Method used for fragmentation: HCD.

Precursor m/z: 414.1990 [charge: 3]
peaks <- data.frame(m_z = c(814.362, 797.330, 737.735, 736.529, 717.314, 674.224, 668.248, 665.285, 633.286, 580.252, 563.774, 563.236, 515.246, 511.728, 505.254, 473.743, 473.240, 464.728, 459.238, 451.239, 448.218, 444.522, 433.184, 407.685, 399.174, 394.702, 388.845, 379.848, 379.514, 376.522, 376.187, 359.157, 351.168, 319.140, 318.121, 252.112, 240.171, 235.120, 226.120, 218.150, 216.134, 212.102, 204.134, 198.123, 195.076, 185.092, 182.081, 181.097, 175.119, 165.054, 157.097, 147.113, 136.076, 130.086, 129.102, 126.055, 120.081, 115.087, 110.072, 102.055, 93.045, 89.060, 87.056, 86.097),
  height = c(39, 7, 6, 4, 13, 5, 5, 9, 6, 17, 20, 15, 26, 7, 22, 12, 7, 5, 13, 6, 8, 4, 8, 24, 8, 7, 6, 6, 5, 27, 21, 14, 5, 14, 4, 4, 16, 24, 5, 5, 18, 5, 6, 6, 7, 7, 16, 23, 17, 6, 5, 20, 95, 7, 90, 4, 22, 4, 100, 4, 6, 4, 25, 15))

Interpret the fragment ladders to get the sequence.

The precursor is at m/z 414.1990, its charge is 3+, and its neutral mass is 1239.575 Da.

y ions, from the C-terminus, starting at water plus a proton (19.018):
y1 182.081: +163.063 = Y
y2 319.140: +137.059 = H
y3 433.184: +114.044 = N
y4 580.252: +147.068 = F
y5 717.314: +137.062 = H
y6 814.362: +97.048 = P
End of the y ladder to MH+: 426.22 = a gap, left open

Sequence with mass gaps: [gap 426.22]PHFNHY.

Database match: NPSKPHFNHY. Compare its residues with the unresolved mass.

The gap of 426.22 is NPSK, calculated 426.223.
Calculated mass 1239.579 Da; observed 1239.575 Da.

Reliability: 0.99
Peak annotations:
| m/z | ion |
|---|---|
| 87.056 | a1 |
| 110.072 | H immonium |
| 120.081 | F immonium |
| 136.076 | Y immonium |
| 157.097 | internal PS-CO |
| 182.081 | y1 |
| 185.092 | internal PS |
| 195.076 | b2-NH3 |
| 198.123 | internal SK-H2O |
| 212.102 | b2 |
| 216.134 | internal SK |
| 235.120 | internal PH |
| 252.112 | internal NH |
| 319.140 | y2 |
| 359.157 | y5^2 |
| 376.187 | y9^3 |
| 376.522 | y9^3 13C |
| 399.174 | y6-NH3^2 |
| 407.685 | y6^2 |
| 433.184 | y3 |
| 515.246 | y8^2 |
| 563.774 | y9^2 |
| 580.252 | y4 |
| 633.286 | internal PHFNH |
| 717.314 | y5 |
| 797.330 | y6-NH3 |
| 814.362 | y6 |